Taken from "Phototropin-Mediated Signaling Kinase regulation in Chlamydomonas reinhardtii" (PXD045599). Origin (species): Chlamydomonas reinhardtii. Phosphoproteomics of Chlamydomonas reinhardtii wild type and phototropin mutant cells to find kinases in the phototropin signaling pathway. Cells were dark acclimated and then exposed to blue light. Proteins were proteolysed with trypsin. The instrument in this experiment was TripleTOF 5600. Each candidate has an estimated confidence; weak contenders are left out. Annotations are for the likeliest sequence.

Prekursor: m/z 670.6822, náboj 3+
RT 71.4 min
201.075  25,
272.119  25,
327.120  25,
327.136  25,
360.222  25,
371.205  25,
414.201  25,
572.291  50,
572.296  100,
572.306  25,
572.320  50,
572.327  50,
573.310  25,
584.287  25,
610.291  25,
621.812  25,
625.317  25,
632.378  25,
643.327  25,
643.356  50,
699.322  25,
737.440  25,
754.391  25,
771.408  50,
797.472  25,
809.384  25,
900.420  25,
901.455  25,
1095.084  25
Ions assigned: y3 = 360.22; y5 = 572.31; y6 = 643.33; y7 = 771.41; y8 = 900.42; b3 = 272.12; b7 = 699.32; y6-H2O = 625.32; b9-H2O = 809.38
Proposed peptide: AEAALQDAGAVLEQAPDNVK (90%)
Modifications: none; Molecular formula: C85H140N24O32; Monoisotopic mass: 2009.0065 Da; Mass error: +9.1 ppm; Species: Chlamydomonas reinhardtii